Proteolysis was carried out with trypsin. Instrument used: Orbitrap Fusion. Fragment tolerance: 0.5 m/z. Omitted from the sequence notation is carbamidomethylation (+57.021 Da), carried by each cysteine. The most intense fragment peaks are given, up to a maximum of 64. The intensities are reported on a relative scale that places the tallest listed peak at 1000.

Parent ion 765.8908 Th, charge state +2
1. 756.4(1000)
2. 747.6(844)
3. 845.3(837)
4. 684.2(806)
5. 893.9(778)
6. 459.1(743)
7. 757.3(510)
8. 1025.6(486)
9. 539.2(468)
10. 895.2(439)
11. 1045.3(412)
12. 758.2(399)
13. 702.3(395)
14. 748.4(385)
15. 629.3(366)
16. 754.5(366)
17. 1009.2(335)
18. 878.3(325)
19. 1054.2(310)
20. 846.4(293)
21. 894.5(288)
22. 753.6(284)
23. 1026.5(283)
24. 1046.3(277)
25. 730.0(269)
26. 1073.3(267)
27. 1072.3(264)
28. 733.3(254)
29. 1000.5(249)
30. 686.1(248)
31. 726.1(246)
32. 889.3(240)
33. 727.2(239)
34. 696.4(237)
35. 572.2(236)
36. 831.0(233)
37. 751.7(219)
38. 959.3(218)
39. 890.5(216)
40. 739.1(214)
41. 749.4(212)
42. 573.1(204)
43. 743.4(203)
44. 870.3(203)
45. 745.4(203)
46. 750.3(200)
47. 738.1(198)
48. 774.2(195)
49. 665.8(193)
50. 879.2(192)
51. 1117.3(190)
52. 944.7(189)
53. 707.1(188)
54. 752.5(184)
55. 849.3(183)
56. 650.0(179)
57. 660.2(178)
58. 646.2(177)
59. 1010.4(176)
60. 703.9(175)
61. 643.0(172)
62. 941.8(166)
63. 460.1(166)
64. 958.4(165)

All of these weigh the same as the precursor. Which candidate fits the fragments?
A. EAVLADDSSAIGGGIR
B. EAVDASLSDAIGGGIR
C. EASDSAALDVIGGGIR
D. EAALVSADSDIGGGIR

Option B, EAVDASLSDAIGGGIR. Totals of matched b and y ions: 7 for A, 12 for B, 6 for C and 8 for D.

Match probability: 99%
Labelled peaks: 459.1 [y5], 460.1 [y5 isotope], 572.2 [y6], 665.8 [y14++], 686.1 [b7], 756.4 [parent-H2O++], 845.3 [y9], 846.4 [y9 isotope], 870.3 [b9-H2O], 958.4 [y10], 959.3 [b10], 1045.3 [y11], 1046.3 [y11 isotope], 1072.3 [b11]